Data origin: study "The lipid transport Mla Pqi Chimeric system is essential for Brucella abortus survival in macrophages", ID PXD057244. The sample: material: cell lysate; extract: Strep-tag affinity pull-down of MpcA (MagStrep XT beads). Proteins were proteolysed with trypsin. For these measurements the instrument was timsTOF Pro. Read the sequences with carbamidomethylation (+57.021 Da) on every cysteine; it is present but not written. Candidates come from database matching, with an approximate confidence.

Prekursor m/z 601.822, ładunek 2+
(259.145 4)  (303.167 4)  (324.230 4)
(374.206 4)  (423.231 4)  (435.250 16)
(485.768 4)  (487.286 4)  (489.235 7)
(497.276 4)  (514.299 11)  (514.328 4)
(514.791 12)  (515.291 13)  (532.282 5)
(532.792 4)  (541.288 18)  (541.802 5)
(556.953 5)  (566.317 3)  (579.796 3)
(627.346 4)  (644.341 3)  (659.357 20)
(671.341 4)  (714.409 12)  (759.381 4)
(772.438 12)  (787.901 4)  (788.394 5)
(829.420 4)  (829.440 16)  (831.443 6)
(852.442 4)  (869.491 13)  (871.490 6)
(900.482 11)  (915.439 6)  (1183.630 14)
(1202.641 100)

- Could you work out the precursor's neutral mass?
  Applying (m/z − 1.00728) × 2 yields 1201.629 Da.

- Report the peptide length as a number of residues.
  It has 11 residues.

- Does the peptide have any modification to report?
  No, nothing to report.

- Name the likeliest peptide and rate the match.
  {"SSKADSIPELR": "high"}

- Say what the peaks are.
  1202.641: parent, 829.440: y7, 515.291: y9++ isotope, 514.791: y9++, 714.409: y6, 900.482: y8, 514.299: y4, 489.235: b5, 915.439: b9, 303.167: b3, 671.341: b7-H2O, 497.276: y4-NH3, 374.206: b4

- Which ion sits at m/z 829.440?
  m/z 829.440, ion y7, the last 7 residues (DSIPELR), charge 1+.

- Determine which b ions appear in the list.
  b3, b4, b5 and b9.